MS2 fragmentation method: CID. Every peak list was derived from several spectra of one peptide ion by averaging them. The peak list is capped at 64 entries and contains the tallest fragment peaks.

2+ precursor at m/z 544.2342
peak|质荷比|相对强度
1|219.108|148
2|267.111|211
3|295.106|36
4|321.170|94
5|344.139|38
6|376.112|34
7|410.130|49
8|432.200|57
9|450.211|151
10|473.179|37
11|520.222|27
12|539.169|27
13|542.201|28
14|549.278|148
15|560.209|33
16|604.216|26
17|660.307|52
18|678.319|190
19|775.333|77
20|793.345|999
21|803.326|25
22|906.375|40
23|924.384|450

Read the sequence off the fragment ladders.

Converting the precursor at m/z 544.2342 (2+) to neutral mass gives 1086.454 Da.

y ions, from the C-terminus, starting at water plus a proton (19.018):
y(n) 321.170: +302.152 = an unread stretch
y(n) 450.211: +129.041 = E
y(n) 549.278: +99.067 = V
y(n) 678.319: +129.041 = E
y(n) 793.345: +115.026 = D
y(n) 924.384: +131.039 = M
Subtract the last y ion from the whole peptide (MH+): 163.08 = Y

b series (read from the N-terminus; start 1.007, a proton):
b2 295.106: +294.099 = tentatively F + M(+15.99), or M + Y, order unknown
b3 410.130: +115.024 = D
b4 539.169: +129.039 = E

Putting the steps together: YMDEVE<302.152>. This is not a full sequence.

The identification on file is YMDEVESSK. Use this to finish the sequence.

SSK weighs 302.159, for the gap of 302.152.
Calculated mass 1086.454 Da; observed 1086.454 Da.

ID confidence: 99%
Peak labels:
mz,ion
267.11,a2+
295.11,b2+
321.17,y3+
344.14,internal-DEV
376.11,internal-MDE
410.13,b3+
432.20,y4-H2O+
450.21,y4+
473.18,internal-DEVE
539.17,b4+
549.28,y5+
660.31,y6-H2O+
678.32,y6+
775.33,y7-H2O+
793.35,y7+
906.38,y8-H2O+
924.38,y8+